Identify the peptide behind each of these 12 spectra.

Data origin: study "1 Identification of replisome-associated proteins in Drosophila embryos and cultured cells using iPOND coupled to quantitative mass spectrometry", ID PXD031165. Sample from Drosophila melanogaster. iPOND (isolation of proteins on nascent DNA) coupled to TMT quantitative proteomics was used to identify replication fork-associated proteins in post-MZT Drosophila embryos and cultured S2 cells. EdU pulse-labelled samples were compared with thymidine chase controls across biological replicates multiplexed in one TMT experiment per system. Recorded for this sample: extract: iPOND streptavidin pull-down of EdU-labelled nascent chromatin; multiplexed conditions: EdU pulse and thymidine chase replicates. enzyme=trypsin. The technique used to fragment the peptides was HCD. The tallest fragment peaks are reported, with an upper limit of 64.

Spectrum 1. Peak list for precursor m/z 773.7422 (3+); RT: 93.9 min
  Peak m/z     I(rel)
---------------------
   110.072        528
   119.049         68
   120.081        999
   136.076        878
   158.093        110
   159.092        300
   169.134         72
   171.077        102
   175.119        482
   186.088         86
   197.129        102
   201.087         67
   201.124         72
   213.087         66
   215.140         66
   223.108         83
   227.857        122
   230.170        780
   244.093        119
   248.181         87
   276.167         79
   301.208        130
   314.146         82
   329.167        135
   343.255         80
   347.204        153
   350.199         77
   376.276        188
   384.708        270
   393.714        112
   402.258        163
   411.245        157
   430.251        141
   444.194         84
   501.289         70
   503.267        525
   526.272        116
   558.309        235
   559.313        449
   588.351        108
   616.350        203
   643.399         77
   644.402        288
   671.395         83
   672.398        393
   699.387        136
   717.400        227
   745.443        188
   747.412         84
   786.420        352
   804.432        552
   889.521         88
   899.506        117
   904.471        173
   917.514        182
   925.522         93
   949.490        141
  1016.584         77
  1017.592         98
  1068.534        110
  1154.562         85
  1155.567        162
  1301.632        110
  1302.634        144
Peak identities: F immonium 120.08; Y immonium 136.08; y1-NH3 158.09; y1 175.12; internal-GQ 186.09; internal-IT-H2O 197.13; internal-SI 201.12; internal-IT 215.14; intact tag 230.17; y2 276.17; internal-GQQ 314.15; y3 347.20; b3 503.27; y5 588.35; b4 616.35; b5-H2O 699.39; b5 717.40; b6-H2O 786.42; b6 804.43; a7 889.52; b7-H2O 899.51; y8 904.47; b7 917.51; b8 1016.58; b8 13C 1017.59; y10 1154.56; y10 13C 1155.57; y11 1301.63; y11 13C 1302.63
Top candidate: [TMT6plex]-GSEITSIVFSYMGQQLATR via the M+2 peak [0.99]
Mods: a TMT 6/10/11-plex tag on the N-terminus
Protein's organism: Drosophila melanogaster
Residues the ladder does not order: G1-E3, S10-Y11, M12-Q14, Q15-L16

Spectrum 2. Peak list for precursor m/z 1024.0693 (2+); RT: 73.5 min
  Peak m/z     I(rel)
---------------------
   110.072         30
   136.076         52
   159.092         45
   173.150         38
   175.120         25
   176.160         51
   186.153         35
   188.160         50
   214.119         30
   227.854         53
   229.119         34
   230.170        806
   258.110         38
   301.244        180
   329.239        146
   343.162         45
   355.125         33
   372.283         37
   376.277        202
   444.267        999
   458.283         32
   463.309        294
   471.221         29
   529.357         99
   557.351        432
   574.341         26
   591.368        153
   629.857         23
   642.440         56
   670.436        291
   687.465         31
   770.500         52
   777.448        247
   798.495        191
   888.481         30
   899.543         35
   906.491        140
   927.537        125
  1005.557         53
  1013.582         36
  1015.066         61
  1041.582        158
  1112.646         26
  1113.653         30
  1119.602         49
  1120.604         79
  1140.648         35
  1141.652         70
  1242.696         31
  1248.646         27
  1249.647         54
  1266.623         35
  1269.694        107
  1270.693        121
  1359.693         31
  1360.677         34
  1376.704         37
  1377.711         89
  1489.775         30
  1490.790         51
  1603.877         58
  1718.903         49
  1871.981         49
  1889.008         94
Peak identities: W immonium 159.09; internal-NV 214.12; internal-DI 229.12; intact tag 230.17; internal-QE 258.11; a1 301.24; b1 329.24; internal-ENV 343.16; y1 376.28; b2 444.27; y2 463.31; internal-QENV 471.22; a3 529.36; b3 557.35; y3-NH3 574.34; y3 591.37; a4 642.44; b4 670.44; a5 770.50; y4 777.45; b5 798.50; y5-H2O 888.48; a6 899.54; y5 906.49; b6 927.54; y6 1005.56; a7 1013.58; precursor-NH3++ 1015.07; b7 1041.58; y7 1119.60; y7 13C 1120.60; b8 1140.65; b8 13C 1141.65; y8 1248.65; y8 13C 1249.65; b9 1269.69; b9 13C 1270.69; y9 1376.70; y9 13C 1377.71
Top candidate: [TMT6plex]-VDIIQENVEWQSK[TMT6plex] via the M+1 peak [0.99]
Mods: a TMT 6/10/11-plex tag on the N-terminus and a TMT 6/10/11-plex tag on K13
Protein's organism: Drosophila melanogaster
Residues the ladder does not order: none

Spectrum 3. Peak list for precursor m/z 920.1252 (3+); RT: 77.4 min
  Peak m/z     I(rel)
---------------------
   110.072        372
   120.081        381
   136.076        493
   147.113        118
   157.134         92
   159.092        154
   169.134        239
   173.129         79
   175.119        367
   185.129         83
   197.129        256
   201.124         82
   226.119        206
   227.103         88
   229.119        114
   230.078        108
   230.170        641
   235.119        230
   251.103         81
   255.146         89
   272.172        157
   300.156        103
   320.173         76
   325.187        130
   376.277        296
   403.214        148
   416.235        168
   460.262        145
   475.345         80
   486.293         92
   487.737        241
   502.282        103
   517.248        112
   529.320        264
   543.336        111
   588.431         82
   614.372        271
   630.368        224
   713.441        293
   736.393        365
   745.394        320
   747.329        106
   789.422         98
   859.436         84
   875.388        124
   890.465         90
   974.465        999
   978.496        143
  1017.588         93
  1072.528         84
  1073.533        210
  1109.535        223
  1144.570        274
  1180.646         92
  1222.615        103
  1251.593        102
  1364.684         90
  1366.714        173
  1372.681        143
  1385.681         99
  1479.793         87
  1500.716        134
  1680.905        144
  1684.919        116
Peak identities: H immonium 110.07; Y immonium 136.08; internal-AI-CO 157.13; y1 175.12; internal-AI 185.13; internal-ID-CO 201.12; internal-QP 226.12; internal-ID 229.12; internal-DN 230.08; intact tag 230.17; internal-PH 235.12; y2-NH3 255.15; y2 272.17; internal-AID 300.16; y5++ 320.17; y3 403.21; b2 416.24; y4 502.28; b3 529.32; b4 630.37; y6 736.39; b5 745.39; b6 859.44; b7 974.47; y8 978.50; b8 1073.53; y9 1109.54; b9 1144.57; y10 1222.62; b11 1372.68; y11 1385.68; y12 1500.72
Top candidate: [TMT6plex]-GELTDNDVAIDYLMNQPHVMPR via the M+1 peak [0.99]
Mods: a TMT 6/10/11-plex tag on the N-terminus
Protein's organism: Drosophila melanogaster
Residues the ladder does not order: G1-E2, N15-Q16

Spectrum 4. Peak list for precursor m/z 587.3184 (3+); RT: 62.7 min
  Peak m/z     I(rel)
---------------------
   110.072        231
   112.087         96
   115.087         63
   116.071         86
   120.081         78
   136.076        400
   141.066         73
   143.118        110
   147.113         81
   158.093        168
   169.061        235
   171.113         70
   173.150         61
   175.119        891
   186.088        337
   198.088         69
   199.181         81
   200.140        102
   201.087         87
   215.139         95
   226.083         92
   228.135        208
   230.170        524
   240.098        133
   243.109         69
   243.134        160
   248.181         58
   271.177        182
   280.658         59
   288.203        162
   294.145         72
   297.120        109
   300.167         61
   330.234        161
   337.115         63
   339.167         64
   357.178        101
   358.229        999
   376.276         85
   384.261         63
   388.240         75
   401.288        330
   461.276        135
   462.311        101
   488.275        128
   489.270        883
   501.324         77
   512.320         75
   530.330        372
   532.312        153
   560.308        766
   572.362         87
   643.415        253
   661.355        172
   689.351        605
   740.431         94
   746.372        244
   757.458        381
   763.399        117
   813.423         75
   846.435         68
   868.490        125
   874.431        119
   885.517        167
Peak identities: R-NH3 immonium 112.09; y1-NH3 158.09; y1 175.12; internal-GQ 186.09; internal-NL-CO 200.14; internal-AE 201.09; internal-LE-CO 215.14; internal-NL 228.14; intact tag 230.17; internal-QN 243.11; internal-LE 243.13; y2-NH3 271.18; y2 288.20; a1 330.23; internal-NLE-H2O 339.17; internal-NLE 357.18; b1 358.23; y3-NH3 384.26; y3 401.29; a2 461.28; b2 489.27; y4-H2O 512.32; y4 530.33; a3 532.31; b3 560.31; y5 643.42; a4 661.36; b4 689.35; y6-NH3 740.43; b5 746.37; y6 757.46; a6 846.44; y7-NH3 868.49; b6 874.43; y7 885.52
Top candidate: [TMT6plex]-QMAEGQQNLELIR via the M+1 peak [0.99]
Mods: a TMT 6/10/11-plex tag on the N-terminus
Protein's organism: Drosophila melanogaster
Residues the ladder does not order: none

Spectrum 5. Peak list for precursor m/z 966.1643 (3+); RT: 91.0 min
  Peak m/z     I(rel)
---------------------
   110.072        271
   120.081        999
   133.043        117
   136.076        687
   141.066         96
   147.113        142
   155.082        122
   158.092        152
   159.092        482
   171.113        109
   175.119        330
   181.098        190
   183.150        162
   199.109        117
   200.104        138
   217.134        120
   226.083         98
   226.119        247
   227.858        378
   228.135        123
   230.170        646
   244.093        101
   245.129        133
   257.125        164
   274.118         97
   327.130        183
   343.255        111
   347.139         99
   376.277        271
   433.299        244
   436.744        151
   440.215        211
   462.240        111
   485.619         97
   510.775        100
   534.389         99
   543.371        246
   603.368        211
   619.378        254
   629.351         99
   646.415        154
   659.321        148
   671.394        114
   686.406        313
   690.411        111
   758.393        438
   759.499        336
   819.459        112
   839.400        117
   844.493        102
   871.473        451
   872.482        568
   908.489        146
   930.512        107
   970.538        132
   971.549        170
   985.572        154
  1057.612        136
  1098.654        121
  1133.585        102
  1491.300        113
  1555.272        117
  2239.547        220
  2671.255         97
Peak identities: F immonium 120.08; C(cam) immonium 133.04; W immonium 159.09; intact tag 230.17; internal-NDP 327.13; internal-C[Carbamidomethyl]VS 347.14; y1 376.28; y2 433.30; y3 619.38; b4 629.35; y4 690.41; b5 758.39; b6 871.47; b6 13C 872.48; y6 908.49; b7 970.54; b7 13C 971.55
Top candidate: [TMT6plex]-QGVDEIVC[Carbamidomethyl]VSVNDPFVMSAWGK[TMT6plex] via the M+1 peak [0.90]
Mods: a TMT 6/10/11-plex tag on the N-terminus, carbamidomethylation on C8 and a TMT 6/10/11-plex tag on K22
Protein's organism: Drosophila melanogaster
Residues the ladder does not order: Q1-D4, C8-V16, M17-S18

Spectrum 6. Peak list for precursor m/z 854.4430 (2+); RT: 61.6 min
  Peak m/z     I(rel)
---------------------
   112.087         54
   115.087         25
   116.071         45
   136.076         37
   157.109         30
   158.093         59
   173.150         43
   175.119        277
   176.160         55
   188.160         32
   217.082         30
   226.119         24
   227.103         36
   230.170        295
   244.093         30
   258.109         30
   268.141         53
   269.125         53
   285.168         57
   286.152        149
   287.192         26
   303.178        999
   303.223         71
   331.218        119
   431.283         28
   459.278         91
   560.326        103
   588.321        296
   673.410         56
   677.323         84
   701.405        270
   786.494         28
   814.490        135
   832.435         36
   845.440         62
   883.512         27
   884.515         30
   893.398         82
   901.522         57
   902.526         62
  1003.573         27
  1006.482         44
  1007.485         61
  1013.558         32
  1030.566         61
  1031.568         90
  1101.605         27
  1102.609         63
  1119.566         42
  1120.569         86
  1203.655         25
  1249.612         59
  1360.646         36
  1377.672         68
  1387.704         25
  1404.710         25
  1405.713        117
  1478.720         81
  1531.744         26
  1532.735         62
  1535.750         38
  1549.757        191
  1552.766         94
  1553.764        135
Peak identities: R-NH3 immonium 112.09; y1-H2O 157.11; y1-NH3 158.09; y1 175.12; internal-SE 217.08; intact tag 230.17; internal-DQ 244.09; internal-QE 258.11; y2-H2O 285.17; y2-NH3 286.15; y2 303.18; a1 303.22; b1 331.22; a2 431.28; b2 459.28; a3 560.33; b3 588.32; a4 673.41; y6 677.32; b4 701.41; a5 786.49; b5 814.49; b6-H2O 883.51; b6-H2O 13C 884.52; y8 893.40; b6 901.52; b6 13C 902.53; y9 1006.48; y9 13C 1007.49; b7 1030.57; b7 13C 1031.57; b8 1101.61; b8 13C 1102.61; y10 1119.57; y10 13C 1120.57; b11 1404.71; b11 13C 1405.71
Top candidate: [TMT6plex]-TQELISEATSDQR via the M+1 peak [0.99]
Mods: a TMT 6/10/11-plex tag on the N-terminus
Protein's organism: Drosophila melanogaster
Residues the ladder does not order: T9-D11

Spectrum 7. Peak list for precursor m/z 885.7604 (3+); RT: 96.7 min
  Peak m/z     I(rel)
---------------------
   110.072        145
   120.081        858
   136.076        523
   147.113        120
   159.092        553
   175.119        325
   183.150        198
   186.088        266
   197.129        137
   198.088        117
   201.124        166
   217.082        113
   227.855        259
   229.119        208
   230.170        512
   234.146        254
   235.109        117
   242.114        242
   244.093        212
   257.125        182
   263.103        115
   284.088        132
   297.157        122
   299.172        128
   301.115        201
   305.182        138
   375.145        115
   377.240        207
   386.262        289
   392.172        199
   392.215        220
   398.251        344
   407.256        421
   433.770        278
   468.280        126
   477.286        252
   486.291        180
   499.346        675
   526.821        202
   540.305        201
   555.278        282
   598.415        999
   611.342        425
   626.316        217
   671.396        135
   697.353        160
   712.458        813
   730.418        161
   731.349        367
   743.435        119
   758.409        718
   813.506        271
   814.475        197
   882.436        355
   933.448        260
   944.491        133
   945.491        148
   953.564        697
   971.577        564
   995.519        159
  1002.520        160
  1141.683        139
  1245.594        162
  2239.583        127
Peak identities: F immonium 120.08; Y immonium 136.08; W immonium 159.09; y1 175.12; intact tag 230.17; internal-GQD 301.12; y3-NH3 375.15; b1 377.24; y3 392.17; b2 540.31; b3 611.34; a4 730.42; y6 731.35; b4 758.41; y8 933.45; b5 944.49; b5 13C 945.49
Top candidate: [TMT6plex]-FYAFWGQDLDTFTTPLEC[Carbamidomethyl]GR via the M+2 peak [0.90]
Mods: a TMT 6/10/11-plex tag on the N-terminus and carbamidomethylation on C18
Protein's organism: Drosophila melanogaster
Residues the ladder does not order: G6-F12, P15-E17, C18-G19

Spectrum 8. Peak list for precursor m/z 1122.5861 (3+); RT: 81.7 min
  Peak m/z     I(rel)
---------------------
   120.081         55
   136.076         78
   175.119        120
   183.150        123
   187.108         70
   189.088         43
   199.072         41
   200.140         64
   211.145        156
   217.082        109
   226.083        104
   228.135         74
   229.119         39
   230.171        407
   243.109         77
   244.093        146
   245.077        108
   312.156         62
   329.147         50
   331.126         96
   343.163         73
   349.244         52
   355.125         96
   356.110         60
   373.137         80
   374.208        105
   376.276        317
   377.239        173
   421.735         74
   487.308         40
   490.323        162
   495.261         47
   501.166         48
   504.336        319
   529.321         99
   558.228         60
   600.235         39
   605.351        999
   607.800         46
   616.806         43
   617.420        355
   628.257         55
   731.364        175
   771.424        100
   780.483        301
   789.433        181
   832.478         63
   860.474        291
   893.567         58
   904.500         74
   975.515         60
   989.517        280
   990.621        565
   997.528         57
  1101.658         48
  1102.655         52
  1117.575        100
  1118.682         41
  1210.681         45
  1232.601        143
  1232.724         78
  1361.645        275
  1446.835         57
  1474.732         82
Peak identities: F immonium 120.08; Y immonium 136.08; internal-PL-CO 183.15; internal-SE-CO 189.09; internal-SE-H2O 199.07; internal-NI-CO 200.14; internal-PL 211.15; internal-SE 217.08; internal-NI 228.14; internal-ID 229.12; intact tag 230.17; internal-NQ 243.11; internal-QD 244.09; internal-DE 245.08; internal-AEQ 329.15; internal-SEN 331.13; internal-NID 343.16; a1 349.24; internal-EQD-H2O 355.13; internal-EQD 373.14; internal-PLY 374.21; y1 376.28; b1 377.24; y2-NH3 487.31; b2 490.32; y2 504.34; b3 605.35; y3 617.42; internal-PSAEQD 628.26; b5-H2O 771.42; y4 780.48; b5 789.43; a6 832.48; b6 860.47; y5 893.57; b7 989.52; y6 990.62; y7-NH3 1101.66; y7-NH3 13C 1102.66; b8 1117.58; y7 1118.68; b9 1232.60; y8 1232.72; b10 1361.65; b11 1474.73
Top candidate: [TMT6plex]-FIDPSAEQDEISENIDVNQPLYLQK[TMT6plex] via the M+2 peak [0.99]
Mods: a TMT 6/10/11-plex tag on the N-terminus and a TMT 6/10/11-plex tag on K25
Protein's organism: Drosophila melanogaster
Residues the ladder does not order: P4-S5, S12-V17

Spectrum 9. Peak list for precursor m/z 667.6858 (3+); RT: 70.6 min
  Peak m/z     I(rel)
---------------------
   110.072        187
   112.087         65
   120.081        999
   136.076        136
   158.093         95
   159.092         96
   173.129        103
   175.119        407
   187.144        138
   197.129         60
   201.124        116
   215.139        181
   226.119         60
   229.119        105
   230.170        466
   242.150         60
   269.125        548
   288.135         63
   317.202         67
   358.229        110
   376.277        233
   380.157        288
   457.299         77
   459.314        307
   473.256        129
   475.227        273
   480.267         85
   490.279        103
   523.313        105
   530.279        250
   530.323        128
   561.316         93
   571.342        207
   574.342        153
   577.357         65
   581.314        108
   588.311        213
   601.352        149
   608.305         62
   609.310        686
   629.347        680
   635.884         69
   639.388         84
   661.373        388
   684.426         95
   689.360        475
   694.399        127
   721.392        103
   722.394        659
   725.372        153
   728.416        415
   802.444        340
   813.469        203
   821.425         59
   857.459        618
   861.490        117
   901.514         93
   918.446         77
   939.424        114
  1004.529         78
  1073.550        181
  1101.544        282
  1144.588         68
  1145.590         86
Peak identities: F immonium 120.08; intact tag 230.17; y1 376.28; y2-CH4SO 459.31; b2 473.26; y2 523.31; b3 530.28; y3-CH4SO 574.34; a4 601.35; b4 629.35; y4-CH4SO 661.37; y4 725.37; b5 728.42; y5-NH3 821.43; b6 857.46; y6-CH4SO 861.49; b7 1004.53; b9-H2O 1144.59; b9-H2O 13C 1145.59
Top candidate: [TMT6plex]-NEGVVEFASLSDM[Oxidation]K[TMT6plex] via the M+1 peak [0.99]
Mods: a TMT 6/10/11-plex tag on the N-terminus, oxidation on M13 and a TMT 6/10/11-plex tag on K14
Protein's organism: Drosophila melanogaster
Residues the ladder does not order: N1-E2, A8-L10, S11-D12

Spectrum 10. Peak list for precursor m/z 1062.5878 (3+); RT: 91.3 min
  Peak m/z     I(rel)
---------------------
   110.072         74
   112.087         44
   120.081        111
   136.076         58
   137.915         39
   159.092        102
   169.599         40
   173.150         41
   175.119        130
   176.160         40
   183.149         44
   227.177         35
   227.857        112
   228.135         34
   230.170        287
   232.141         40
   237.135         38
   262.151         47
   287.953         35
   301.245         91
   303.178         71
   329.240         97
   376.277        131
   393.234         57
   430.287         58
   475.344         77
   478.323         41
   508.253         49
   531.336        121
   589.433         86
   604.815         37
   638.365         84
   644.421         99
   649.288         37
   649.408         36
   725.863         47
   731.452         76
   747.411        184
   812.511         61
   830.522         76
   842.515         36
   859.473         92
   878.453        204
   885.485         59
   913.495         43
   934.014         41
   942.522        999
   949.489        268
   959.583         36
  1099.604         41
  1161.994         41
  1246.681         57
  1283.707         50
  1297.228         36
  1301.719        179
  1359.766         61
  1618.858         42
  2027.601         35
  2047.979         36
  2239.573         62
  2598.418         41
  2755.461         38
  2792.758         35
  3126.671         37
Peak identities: R-NH3 immonium 112.09; F immonium 120.08; y1 175.12; internal-LI 227.18; internal-VQ 228.14; intact tag 230.17; y2 232.14; a1 301.25; y3 303.18; b1 329.24; b2 430.29; b3 531.34; internal-PRAEAI 638.37; b4 644.42; b5 731.45; b6-H2O 812.51; b6 830.52; y8 842.52; y16-NH3++ 885.49; b15++ 913.50; y17-NH3++ 934.01; y17++ 942.52; y10 1099.60; y11 1246.68; b10-H2O 1283.71; b10 1301.72; y12 1359.77; y25 2755.46
Top candidate: [TMT6plex]-VTTLSVQIDDPRAEAIFQEALILEAGR via the M+1 peak [0.99]
Mods: a TMT 6/10/11-plex tag on the N-terminus
Protein's organism: Drosophila melanogaster
Residues the ladder does not order: Q7-D10, P11-A15, Q18-E19, A20-E24

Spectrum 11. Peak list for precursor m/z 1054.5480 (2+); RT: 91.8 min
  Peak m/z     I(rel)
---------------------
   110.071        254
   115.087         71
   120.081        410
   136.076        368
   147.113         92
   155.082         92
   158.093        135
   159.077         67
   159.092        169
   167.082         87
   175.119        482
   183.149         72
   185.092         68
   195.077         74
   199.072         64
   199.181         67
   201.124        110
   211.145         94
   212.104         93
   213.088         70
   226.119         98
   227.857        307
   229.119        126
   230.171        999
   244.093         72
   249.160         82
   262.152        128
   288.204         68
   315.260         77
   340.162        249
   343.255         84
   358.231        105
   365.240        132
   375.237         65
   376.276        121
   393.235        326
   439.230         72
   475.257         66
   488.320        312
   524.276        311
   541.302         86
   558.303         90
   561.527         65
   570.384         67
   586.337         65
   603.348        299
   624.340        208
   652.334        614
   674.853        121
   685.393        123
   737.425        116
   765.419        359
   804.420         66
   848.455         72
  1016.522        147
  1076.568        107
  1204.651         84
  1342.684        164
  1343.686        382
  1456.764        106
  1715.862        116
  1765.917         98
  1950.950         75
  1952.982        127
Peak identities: Y immonium 136.08; y1-NH3 158.09; W immonium 159.09; y1 175.12; intact tag 230.17; y2 262.15; internal-PNQ 340.16; a1 365.24; y3 375.24; b1 393.24; internal-PNQV 439.23; y4 488.32; b2 524.28; y5 603.35; a3 624.34; b3 652.33; a4 737.43; b4 765.42; y11 1342.68; y11 13C 1343.69
Top candidate: [TMT6plex]-YMQLPNQVWDDIISR via the M+1 peak [0.98]
Mods: a TMT 6/10/11-plex tag on the N-terminus
Protein's organism: Drosophila melanogaster
Residues the ladder does not order: P5-D10

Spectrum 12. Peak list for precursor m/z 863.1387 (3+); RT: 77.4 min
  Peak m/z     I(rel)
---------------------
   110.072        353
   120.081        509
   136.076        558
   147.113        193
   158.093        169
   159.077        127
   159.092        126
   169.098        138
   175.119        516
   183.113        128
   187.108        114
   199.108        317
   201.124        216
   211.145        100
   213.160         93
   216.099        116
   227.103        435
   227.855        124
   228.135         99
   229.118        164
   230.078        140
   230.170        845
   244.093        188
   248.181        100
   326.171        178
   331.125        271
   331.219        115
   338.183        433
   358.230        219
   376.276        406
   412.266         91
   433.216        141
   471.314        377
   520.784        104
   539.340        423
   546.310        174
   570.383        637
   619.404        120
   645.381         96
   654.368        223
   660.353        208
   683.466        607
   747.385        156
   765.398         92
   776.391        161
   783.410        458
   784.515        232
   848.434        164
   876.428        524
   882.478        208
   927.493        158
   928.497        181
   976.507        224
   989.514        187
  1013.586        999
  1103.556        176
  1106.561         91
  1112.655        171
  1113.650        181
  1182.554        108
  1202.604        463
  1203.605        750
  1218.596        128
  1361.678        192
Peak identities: y1-NH3 158.09; y1 175.12; internal-TGG 216.10; internal-GGD 230.08; intact tag 230.17; internal-PEV 326.17; internal-ENS 331.13; b1 358.23; y4 433.22; b2 471.31; b3 570.38; b4 683.47; y7 776.39; b5 784.52; y9 976.51; b8 1013.59; b9 1112.66; b9 13C 1113.65; y11 1202.60; y11 13C 1203.61
Top candidate: [TMT6plex]-QIVLTGGDVLSAPEVTTLENSGR via the M+2 peak [0.99]
Mods: a TMT 6/10/11-plex tag on the N-terminus
Protein's organism: Drosophila melanogaster
Residues the ladder does not order: G6-D8, L10-A12, P13-E14, V15-T16, T17-E19, N20-G22